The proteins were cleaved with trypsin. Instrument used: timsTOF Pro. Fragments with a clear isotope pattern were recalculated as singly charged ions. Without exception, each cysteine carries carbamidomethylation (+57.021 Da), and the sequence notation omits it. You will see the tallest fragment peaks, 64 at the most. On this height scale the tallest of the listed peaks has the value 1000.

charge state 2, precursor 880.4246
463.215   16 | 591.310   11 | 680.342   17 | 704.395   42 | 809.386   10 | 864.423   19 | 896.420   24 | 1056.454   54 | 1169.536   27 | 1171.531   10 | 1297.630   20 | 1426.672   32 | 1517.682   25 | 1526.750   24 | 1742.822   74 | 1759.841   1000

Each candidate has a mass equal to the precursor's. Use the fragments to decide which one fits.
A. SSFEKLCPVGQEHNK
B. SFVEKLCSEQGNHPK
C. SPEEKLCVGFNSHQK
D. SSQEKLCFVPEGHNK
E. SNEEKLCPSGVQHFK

B

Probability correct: 0.99
Annotated peaks: 463.215 is b4, 591.310 is b5, 680.342 is y6, 704.395 is b6, 809.386 is y7, 864.423 is b7, 896.420 is y8, 1056.454 is y9, 1169.536 is y10, 1297.630 is y11, 1426.672 is y12, 1759.841 is precursor